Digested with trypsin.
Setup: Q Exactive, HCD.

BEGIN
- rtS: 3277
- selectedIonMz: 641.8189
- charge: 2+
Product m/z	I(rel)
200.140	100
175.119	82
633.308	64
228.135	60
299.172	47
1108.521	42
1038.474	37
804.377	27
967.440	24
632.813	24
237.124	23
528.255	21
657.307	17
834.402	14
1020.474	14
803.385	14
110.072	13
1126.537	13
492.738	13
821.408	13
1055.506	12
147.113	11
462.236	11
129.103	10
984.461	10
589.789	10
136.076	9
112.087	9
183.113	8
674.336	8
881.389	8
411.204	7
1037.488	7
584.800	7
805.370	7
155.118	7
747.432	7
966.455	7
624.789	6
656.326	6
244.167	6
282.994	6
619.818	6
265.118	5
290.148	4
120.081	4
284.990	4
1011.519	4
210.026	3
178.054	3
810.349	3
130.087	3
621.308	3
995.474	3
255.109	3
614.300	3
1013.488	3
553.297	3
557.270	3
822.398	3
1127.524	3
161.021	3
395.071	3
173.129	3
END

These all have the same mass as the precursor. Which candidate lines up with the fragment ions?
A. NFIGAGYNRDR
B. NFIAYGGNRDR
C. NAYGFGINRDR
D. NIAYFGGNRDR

D, namely NIAYFGGNRDR. The counts of b and y ions that match are 4 for A, 5 for B, 4 for C and 14 for D.

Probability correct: 99%
Peaks accounted for: 112.087 = Imm-R-NH3, 120.081 = Imm-F, 136.076 = Imm-Y, 175.119 = y1, 200.140 = a2, 228.135 = b2, 290.148 = y2, 299.172 = b3, 411.204 = y7^2+, 462.236 = b4, 492.738 = y8^2+, 528.255 = y9^2+, 584.800 = y10^2+, 632.813 = precursor-H2O^2+, 633.308 = precursor-NH3^2+, 656.326 = y6-H2O, 657.307 = y6-NH3, 674.336 = y6, 804.377 = y7-NH3, 821.408 = y7, 966.455 = y8-H2O, 967.440 = y8-NH3, 984.461 = y8, 1037.488 = y9-H2O, 1038.474 = y9-NH3, 1055.506 = y9, 1108.521 = b10